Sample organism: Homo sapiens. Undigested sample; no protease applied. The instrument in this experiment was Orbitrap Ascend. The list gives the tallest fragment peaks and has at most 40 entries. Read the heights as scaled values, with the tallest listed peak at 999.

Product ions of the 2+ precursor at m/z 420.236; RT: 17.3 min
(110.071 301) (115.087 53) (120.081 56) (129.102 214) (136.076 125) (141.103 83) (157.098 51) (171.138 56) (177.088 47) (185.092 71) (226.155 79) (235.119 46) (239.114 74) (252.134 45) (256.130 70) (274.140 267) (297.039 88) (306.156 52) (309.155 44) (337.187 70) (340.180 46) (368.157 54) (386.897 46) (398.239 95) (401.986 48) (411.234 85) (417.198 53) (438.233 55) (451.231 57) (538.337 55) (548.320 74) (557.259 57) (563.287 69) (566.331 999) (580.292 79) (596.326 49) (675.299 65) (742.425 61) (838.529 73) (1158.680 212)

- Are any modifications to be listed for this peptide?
  None to report.

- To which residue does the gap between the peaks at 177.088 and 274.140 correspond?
  A residue mass of 97.053, that of proline (P), matches the observed gap of 97.052.

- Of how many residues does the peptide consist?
  Number of residues: 9.

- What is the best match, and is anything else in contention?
  KPTAPAPSA - 99%

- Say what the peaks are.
  157.098 is internal PS-CO, 177.088 is y2, 185.092 is internal PS, 226.155 is b2, 256.130 is y3-H2O, 274.140 is y3, 337.187 is internal APAP, 398.239 is b4, 411.234 is prec-H2O^2, 438.233 is internal PTAPA, 538.337 is a6, 548.320 is b6-H2O, 566.331 is b6

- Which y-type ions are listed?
  y2 and y3.

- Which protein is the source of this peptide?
  Protein AF-17 (MLLT6, P55198), residues 371 to 379.

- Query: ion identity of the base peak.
  Assignment for m/z 566.331: b6, i.e. the first 6 residues (KPTAPA), charge 1+.